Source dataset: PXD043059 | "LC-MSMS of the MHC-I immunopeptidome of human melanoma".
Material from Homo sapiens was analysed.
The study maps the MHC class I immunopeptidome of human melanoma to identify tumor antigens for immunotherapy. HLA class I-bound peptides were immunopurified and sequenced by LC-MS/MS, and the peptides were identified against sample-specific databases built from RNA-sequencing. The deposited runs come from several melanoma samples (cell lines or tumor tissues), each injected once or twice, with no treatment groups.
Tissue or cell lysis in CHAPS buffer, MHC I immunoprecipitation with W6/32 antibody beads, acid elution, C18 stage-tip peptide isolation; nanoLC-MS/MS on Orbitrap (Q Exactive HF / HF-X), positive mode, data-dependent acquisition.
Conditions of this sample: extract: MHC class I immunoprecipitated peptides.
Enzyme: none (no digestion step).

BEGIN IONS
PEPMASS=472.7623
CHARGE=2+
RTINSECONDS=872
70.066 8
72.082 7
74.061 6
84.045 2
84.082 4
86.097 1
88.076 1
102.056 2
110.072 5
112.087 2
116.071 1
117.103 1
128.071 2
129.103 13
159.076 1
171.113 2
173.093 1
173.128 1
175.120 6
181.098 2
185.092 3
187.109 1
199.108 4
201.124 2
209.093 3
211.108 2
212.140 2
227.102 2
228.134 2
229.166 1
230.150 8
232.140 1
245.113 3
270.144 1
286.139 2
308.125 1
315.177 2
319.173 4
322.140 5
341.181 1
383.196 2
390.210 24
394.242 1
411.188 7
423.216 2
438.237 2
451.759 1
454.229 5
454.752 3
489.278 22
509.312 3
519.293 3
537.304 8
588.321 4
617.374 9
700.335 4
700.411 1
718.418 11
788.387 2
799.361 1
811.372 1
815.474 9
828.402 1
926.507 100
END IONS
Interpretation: EPTKVASGR
Probability correct: 99%
Molecular formula: C39H69N13O14
Monoisotopic mass: 943.5087 Da
Precursor error: +1.4 ppm
Matched intensity: 40%
Bond coverage: 8 of 8
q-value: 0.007
Protein's organism: Homo sapiens
Residues whose order the peaks leave open: none
Fragment ions: 70.07 is imm P; 72.08 is imm V; 74.06 is imm T; 84.05 is imm E-18; 84.08 is imm K-17; 102.06 is a1; 112.09 is imm R-17; 175.12 is y1; 199.11 is a2; 209.09 is b2-18; 227.10 is b2; 232.14 is y2; 319.17 is y3; 390.21 is y4; 438.24 is b4-18; 489.28 is y5; 537.30 is b5-18; 617.37 is y6; 700.41 is y7-18; 718.42 is y7; 815.47 is y8